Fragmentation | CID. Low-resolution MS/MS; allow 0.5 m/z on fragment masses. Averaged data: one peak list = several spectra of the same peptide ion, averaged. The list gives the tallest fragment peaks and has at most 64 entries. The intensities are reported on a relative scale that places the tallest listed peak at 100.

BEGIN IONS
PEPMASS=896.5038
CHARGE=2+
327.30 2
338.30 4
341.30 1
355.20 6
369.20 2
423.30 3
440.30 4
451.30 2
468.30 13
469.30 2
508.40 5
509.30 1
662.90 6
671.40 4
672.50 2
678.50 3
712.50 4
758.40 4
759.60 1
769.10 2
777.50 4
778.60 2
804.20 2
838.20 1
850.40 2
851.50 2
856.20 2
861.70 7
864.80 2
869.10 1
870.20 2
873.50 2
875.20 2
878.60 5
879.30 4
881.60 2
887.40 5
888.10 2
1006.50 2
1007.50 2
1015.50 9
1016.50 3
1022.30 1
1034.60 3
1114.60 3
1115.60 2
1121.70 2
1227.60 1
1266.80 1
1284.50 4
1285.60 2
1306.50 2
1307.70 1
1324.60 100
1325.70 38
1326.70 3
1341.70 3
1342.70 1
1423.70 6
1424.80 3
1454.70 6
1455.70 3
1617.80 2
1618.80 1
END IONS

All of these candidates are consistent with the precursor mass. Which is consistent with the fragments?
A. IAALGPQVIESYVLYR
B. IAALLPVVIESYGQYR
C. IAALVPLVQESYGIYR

Best fit: C

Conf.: 99%
Interpreted peaks: 338.30 = y2, 671.40 = y5, 758.40 = y6, 887.40 = y7, 1015.50 = y8, 1114.60 = y9, 1324.60 = y11, 662.90 = y11^2+, 1423.70 = y12, 712.50 = y12^2+, 369.20 = b4, 468.30 = b5, 678.50 = b7, 777.50 = b8, 1034.60 = b10, 1121.70 = b11, 1341.70 = b13, 1454.70 = b14, 440.30 = a5, 469.30 = b5 M+1, 672.50 = y5 M+1, 778.60 = b8 M+1, 1115.60 = y9 M+1, 1325.70 = y11 M+1, 1342.70 = b13 M+1, 1424.80 = y12 M+1, 1455.70 = b14 M+1